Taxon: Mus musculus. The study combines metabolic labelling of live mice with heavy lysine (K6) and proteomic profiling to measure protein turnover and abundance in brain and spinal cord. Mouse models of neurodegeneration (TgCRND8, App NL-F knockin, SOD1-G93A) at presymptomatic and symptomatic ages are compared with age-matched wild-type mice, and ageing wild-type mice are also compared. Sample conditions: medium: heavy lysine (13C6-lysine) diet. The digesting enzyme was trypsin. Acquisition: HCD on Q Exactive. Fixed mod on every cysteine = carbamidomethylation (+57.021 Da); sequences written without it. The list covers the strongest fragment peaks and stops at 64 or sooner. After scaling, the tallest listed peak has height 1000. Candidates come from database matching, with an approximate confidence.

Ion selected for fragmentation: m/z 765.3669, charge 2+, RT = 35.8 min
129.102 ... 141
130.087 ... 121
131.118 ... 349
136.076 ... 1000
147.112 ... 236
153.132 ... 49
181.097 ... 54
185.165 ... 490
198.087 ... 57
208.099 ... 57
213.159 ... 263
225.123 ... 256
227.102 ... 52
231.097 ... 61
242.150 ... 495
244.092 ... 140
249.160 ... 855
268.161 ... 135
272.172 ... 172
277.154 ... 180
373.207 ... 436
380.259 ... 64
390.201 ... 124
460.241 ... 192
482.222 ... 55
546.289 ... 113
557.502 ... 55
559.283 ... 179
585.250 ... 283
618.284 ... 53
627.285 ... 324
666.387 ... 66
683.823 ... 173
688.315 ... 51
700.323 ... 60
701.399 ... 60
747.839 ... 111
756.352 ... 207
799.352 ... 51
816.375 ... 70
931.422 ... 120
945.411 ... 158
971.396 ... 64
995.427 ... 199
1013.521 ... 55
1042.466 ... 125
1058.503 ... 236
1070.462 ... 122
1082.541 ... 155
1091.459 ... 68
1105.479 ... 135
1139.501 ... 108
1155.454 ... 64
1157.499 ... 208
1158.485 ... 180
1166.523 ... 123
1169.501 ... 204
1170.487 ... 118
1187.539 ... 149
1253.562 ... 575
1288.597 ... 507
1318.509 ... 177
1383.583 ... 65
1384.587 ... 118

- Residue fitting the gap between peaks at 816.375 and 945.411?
  Spacing 129.036 -> glutamate (E), residue mass 129.043.

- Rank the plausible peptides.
  LQTELEQEYQDK[Label:13C(6)]
Est. probability: 0.99

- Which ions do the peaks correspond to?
  136.076 = imm. Y; 1288.597 = y10; 242.150 = b2; 225.123 = b2-NH3; 1058.503 = y8; 756.352 = precursor-H2O++; 559.283 = y4; 945.411 = y7; 1187.539 = y9; 268.161 = y2; 816.375 = y6; 700.323 = y11-NH3++; 688.315 = y5; 799.352 = y6-NH3; 153.132 = y1

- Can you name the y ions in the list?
  y1, y2, y4, y5, y6, y7, y8, y9 and y10.

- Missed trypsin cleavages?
  The peptide contains none.

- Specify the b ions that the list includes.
  b2.

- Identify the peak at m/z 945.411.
  You are looking at y7 at m/z 945.411, which corresponds to the last 7 residues (EQEYQDK), charge 1+.